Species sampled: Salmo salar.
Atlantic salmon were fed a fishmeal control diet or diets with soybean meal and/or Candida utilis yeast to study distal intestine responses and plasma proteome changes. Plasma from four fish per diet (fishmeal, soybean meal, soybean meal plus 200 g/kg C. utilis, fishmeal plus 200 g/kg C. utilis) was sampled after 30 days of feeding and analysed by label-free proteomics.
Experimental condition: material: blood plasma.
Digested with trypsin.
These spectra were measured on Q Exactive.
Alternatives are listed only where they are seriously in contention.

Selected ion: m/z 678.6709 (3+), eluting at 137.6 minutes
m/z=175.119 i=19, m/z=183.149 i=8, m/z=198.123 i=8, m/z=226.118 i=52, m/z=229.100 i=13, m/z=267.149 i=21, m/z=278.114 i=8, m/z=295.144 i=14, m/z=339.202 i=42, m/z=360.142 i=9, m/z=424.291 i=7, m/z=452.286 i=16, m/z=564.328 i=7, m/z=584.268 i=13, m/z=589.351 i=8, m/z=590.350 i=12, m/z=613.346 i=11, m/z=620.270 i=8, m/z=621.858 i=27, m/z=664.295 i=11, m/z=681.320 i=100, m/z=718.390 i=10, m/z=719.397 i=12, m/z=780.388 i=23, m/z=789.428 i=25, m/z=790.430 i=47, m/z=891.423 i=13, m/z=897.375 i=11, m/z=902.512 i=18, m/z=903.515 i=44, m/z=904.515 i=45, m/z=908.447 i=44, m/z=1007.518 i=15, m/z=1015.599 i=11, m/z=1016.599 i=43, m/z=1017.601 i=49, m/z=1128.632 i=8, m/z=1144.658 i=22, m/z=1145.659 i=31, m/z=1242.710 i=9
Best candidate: FFIDNYNIVQVPMMFR - good
PTMs: none | Monoisotopic mass: 2032.9903 Da | Precursor error: +0.3 ppm | Bond coverage: 7 of 15 | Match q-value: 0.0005 | Protein match: Protein Z-dependent protease inhibitor (serpina10b, A0A1S3SPJ9) | Protein positions: 214-229 | Species: Salmo salar | Precursor neutral mass: 2032.991 Da | Residues the ladder does not order: I3-I8, M13-F15
Fragment ions:
m/z=175.119 i=19 ann=y1, m/z=183.149 i=8 ann=n/a, m/z=198.123 i=8 ann=n/a, m/z=226.118 i=52 ann=n/a, m/z=229.100 i=13 ann=n/a, m/z=267.149 i=21 ann=a2, m/z=278.114 i=8 ann=n/a, m/z=295.144 i=14 ann=b2, m/z=339.202 i=42 ann=n/a, m/z=360.142 i=9 ann=internal PMM, m/z=424.291 i=7 ann=n/a, m/z=452.286 i=16 ann=n/a, m/z=564.328 i=7 ann=n/a, m/z=584.268 i=13 ann=y4, m/z=589.351 i=8 ann=n/a, m/z=590.350 i=12 ann=n/a, m/z=613.346 i=11 ann=n/a, m/z=620.270 i=8 ann=b5-NH3, m/z=621.858 i=27 ann=n/a, m/z=664.295 i=11 ann=y5-NH3, m/z=681.320 i=100 ann=y5, m/z=718.390 i=10 ann=n/a, m/z=719.397 i=12 ann=n/a, m/z=780.388 i=23 ann=y6, m/z=789.428 i=25 ann=n/a, m/z=790.430 i=47 ann=n/a, m/z=891.423 i=13 ann=y7-NH3, m/z=897.375 i=11 ann=b7-NH3, m/z=902.512 i=18 ann=n/a, m/z=903.515 i=44 ann=n/a, m/z=904.515 i=45 ann=n/a, m/z=908.447 i=44 ann=y7, m/z=1007.518 i=15 ann=y8, m/z=1015.599 i=11 ann=n/a, m/z=1016.599 i=43 ann=n/a, m/z=1017.601 i=49 ann=n/a, m/z=1128.632 i=8 ann=n/a, m/z=1144.658 i=22 ann=n/a, m/z=1145.659 i=31 ann=n/a, m/z=1242.710 i=9 ann=n/a
Another precursor seems to contribute: IPQLIAEIMGLR (2+, m/z 677.40): b3 339.202, b4 452.286, y5 589.351, y6 718.390, y7 789.428, y8 902.512, y9 1015.599